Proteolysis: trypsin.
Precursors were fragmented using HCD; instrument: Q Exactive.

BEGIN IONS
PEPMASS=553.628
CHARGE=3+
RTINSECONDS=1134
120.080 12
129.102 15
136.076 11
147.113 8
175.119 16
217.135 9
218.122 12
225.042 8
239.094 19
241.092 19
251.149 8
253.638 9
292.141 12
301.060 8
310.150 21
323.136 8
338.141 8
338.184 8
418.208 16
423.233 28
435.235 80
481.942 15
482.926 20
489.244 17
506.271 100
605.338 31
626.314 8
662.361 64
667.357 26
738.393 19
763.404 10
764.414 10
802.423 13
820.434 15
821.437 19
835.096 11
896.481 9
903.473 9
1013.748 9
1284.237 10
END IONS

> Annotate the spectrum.
Imm-Y at 136.076; y1 at 175.119; y3²⁺ at 218.122; internal-HI at 251.149; y4²⁺ at 253.638; b3-H2O at 292.141; b3 at 310.150; y2 at 338.184; y3-NH3 at 418.208; b4 at 423.233; y3 at 435.235; y4-NH3 at 489.244; y4 at 506.271; y5 at 605.338; y6 at 662.361; b6 at 667.357; b7 at 738.393; y7 at 763.404; y8-H2O at 802.423; y8 at 820.434; b8-H2O at 821.437; y9-H2O at 903.473

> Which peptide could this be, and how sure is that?
* ATHIMIATGTGVAPYR (near certain)